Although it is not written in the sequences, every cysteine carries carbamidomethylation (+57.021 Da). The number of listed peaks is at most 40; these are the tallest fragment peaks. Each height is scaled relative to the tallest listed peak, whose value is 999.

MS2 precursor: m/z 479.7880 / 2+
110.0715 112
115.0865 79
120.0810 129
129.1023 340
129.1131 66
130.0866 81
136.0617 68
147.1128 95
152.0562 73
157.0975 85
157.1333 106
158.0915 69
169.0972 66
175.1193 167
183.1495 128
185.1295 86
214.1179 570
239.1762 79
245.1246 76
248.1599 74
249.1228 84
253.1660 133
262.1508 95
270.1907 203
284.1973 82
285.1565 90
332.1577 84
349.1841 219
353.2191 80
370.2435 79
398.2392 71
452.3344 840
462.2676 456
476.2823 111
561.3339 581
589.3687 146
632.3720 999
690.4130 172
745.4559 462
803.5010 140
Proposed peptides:
  GGVLAVLSSR 0.99
Mods: none
Molecular formula: C41H75N13O13
Error: +0.7 ppm
Explained intensity: 61%
Cleavages seen: 7 of 9
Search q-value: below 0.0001
Protein: Short-chain dehydrogenase/reductase SDR (Rmet_0107, Q1LS83)
Location: 126-135
Precursor neutral mass: 957.561 Da
Order taken from the database: G1-V3
Peaks accounted for: 632.3720 = y6; 561.3339 = y5; 214.1179 = b3; 745.4559 = y7; 462.2676 = y4; 129.1023 = int. GV-CO; 349.1841 = y3; 175.1193 = y1; 157.1333 = int. LA-CO; 262.1508 = y2; 185.1295 = int. LA; 157.0975 = int. GV; 332.1577 = y3-NH3; 284.1973 = int. VLA; 370.2435 = a5; 245.1246 = y2-NH3; 398.2392 = b5; 158.0915 = y1-NH3; 129.1131 = imm(R)

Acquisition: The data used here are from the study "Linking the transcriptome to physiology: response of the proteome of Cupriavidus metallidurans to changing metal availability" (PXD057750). Material from Cupriavidus metallidurans CH34 was analysed. Peptides were generated by digestion with trypsin. For these measurements the instrument was Orbitrap Exploris 480 and fragmentation was done by HCD.